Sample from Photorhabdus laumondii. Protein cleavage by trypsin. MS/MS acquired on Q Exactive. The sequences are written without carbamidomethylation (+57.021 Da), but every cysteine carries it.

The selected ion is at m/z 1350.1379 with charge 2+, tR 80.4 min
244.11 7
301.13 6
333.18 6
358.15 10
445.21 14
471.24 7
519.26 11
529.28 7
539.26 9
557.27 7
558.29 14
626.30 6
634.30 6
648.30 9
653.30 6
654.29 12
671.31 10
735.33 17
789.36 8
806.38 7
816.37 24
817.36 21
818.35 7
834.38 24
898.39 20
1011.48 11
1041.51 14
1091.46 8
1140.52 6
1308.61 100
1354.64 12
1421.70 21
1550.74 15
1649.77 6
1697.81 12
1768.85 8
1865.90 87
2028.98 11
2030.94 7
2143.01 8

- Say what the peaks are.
  y(3) +DAK 333.18
y(4) +W 519.26
y(5) +E 648.30
y(6) +S 735.33
y(7) +Y 898.39
y(8) +I 1011.48
y(9) +E 1140.52
y(11) +PA 1308.61
y(12) +I 1421.70
y(13) +E 1550.74
y(14) +F 1697.81
y(15) +A 1768.85
y(16) +P 1865.90
y(17) +Y 2028.98
y(18) +N 2143.01
b(5) 557.27
b(6) +N 671.31
b(7) +Y 834.38
b(5)-18 539.26
b(6)-18 653.30
b(6)-17 654.29
b(7)-18 816.37
b(7)-17 817.36
a(5) 529.28
a(7) 806.38
internal GW 244.11
internal WN 301.13
internal GWN 358.15
internal PAFE 445.21
internal LGWN 471.24
internal PAFEI 558.29
b(7)-17 13C 818.35

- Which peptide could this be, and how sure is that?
  EALGWNYPAFEIPAEIYSEWDAK
Assignment confidence: high, 99%

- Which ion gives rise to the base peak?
  The m/z 1308.61 peak is y(11), meaning the last 11 residues (PAEIYSEWDAK), charge 1+.

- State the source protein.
  Transketolase (tkt, A0A6L9JJE9), residues 275 to 297.

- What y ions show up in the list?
  y3, y4, y5, y6, y7, y8, y9, y11, y12, y13, y14, y15, y16, y17 and y18.

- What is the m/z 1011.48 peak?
  Identity of m/z 1011.48: y(8) - the last 8 residues (IYSEWDAK), charge 1+.